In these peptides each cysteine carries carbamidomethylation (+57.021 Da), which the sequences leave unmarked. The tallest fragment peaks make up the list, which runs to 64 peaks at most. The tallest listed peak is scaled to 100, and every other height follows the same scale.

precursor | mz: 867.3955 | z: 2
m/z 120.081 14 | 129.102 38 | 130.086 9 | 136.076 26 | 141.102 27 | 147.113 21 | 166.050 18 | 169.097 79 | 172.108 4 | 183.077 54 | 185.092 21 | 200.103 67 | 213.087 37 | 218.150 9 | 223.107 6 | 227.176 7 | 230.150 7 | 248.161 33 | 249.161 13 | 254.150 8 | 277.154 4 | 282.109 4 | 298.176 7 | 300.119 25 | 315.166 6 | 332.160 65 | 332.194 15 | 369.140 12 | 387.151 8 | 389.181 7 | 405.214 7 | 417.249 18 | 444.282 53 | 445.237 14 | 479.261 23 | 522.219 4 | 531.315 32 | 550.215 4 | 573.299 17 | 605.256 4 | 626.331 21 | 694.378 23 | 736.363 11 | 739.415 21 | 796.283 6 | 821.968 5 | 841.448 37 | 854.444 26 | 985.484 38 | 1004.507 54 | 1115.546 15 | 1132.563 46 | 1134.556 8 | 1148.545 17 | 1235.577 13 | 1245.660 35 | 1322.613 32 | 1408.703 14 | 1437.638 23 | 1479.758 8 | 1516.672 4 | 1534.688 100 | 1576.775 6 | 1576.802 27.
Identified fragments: y1+ +K (147.113), y2+ +A (218.150), y3+ +N (332.194), y4+ +F (479.261), y5+ +F (626.331), y6+ +L (739.415), y7+ +D (854.444), y8+ +M (985.484), y9+ +Y (1148.545), y10+ +S (1235.577), y11+ +S (1322.613), y12+ +D (1437.638), y13+ +P (1534.688), b2+ +AQ (200.103), y1-H2O+ (129.102), y1-NH3+ (130.086), y3-NH3+ (315.166), y13-H2O+ (1516.672), b2-NH3+ (183.077), a2+ (172.108), internal-PDS-H2O (282.109), internal-PDS (300.119), internal-PDSS (387.151), internal-PDSSY (550.215), immonium F (120.081), immonium Y (136.076)
Sequence: AQPDSSYMDLFFNAK 99%
Mods: none
Monoisotopic mass: 1732.7767 Da
Backbone bonds with an ion: 13 of 14
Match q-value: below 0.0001
Source protein: CoA-binding protein (NVIE_003120, A0A060HMT2)
Order taken from the database: A1-Q2

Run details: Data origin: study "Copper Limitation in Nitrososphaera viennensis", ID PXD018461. Species sampled: Nitrososphaera viennensis EN76. Sample conditions: strain: EN76; material: cells; treatment: copper limitation (TETA chelator); time: 13 days; extract: TRIzol protein extract. Protease for the digest: trypsin. Spectrometer: Q Exactive Plus. Note that fragments of known charge are reported as if singly charged.